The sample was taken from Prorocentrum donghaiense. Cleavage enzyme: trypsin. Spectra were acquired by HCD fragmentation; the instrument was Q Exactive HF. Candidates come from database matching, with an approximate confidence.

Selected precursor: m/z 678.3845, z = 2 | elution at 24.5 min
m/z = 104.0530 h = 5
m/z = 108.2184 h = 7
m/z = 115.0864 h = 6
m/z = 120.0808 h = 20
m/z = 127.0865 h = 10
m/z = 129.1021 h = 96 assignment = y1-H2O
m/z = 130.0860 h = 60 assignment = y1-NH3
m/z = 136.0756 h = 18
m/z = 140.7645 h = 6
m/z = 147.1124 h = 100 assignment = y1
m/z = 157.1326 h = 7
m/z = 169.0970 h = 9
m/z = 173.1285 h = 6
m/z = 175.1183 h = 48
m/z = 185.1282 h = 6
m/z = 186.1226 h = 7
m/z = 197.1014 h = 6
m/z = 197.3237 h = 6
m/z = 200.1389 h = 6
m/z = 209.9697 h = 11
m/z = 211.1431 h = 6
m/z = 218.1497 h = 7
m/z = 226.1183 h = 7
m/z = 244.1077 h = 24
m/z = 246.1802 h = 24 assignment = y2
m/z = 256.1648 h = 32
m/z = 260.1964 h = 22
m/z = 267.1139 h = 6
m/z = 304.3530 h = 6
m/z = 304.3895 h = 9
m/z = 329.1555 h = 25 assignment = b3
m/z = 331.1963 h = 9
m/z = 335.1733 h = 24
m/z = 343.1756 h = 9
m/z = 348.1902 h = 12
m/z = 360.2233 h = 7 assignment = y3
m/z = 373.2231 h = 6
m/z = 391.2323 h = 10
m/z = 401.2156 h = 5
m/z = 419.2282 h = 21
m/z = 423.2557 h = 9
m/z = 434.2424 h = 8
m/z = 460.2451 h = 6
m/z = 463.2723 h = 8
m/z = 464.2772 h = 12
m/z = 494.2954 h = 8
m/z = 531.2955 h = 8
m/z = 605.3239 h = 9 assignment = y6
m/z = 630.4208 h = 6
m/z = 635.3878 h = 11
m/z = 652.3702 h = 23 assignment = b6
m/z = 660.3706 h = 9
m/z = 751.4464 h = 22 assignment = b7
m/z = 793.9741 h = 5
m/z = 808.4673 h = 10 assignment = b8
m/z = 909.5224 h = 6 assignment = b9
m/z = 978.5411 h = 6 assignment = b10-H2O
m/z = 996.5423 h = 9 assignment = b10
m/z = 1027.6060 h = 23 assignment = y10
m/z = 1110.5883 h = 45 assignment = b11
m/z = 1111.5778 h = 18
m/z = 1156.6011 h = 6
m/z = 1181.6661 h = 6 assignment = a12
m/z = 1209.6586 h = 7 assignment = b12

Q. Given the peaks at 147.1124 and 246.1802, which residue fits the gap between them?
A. A gap of 99.0678 fits valine (V), residue mass 99.0684.

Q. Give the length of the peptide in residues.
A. Length: 13 residues.

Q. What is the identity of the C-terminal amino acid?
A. K, lysine.

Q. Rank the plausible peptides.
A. N[+0.9840]GRPILVGTSNVK
ID confidence: 0.98